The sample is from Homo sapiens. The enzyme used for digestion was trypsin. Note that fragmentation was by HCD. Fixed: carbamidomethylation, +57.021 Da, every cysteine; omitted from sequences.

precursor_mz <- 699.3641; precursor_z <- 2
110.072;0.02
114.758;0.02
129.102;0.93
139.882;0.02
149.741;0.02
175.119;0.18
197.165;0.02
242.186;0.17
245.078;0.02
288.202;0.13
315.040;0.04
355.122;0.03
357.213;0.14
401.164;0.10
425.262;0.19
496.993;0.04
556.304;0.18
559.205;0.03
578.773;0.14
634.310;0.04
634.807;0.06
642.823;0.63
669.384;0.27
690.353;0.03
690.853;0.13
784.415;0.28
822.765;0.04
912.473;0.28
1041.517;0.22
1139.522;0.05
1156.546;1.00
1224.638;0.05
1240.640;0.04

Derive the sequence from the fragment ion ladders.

Precursor neutral mass is 1396.714 Da (m/z 699.3641, charge state 2+).

y ladder as read from the C-terminus, with water plus a proton (19.018) as the base:
y1 175.119: +156.101 = R
y2 288.202: +113.083 = L/I
y3 425.262: +137.060 = H
y4 556.304: +131.042 = M
y5 669.384: +113.080 = L/I
y6 784.415: +115.031 = D
y7 912.473: +128.058 = Q
y8 1041.517: +129.044 = E
y9 1156.546: +115.029 = D
Mass difference, last y ion to MH+: 241.17 = perhaps K + L/I (order unknown)

b series, N-terminal residue first, counted from a proton (1.007):
b2 242.186: +241.179 = perhaps K + L/I (order unknown)
b3 357.213: +115.027 = D

Together the steps give [gap 241.179]DEQDLMHLR, with each open stretch written as its mass. L = Leu or Ile.

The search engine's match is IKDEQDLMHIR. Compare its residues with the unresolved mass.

241.179 Da is IK, whose residues add up to 241.179.
Calculated mass 1396.713 Da; observed 1396.714 Da.

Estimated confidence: secure
Matched peaks: imm H (110.07); y1 (175.12); b2 (242.19); internal DE (245.08); y2 (288.20); b3 (357.21); y3 (425.26); y4 (556.30); y9^2+ (578.77); y10-17^2+ (634.31); y10-17^2+ iso1 (634.81); y10^2+ (642.82); y5 (669.38); p-18^2+ (690.35); p-17^2+ (690.85); y6 (784.42); y7 (912.47); y8 (1041.52); y9-17 (1139.52); y9 (1156.55)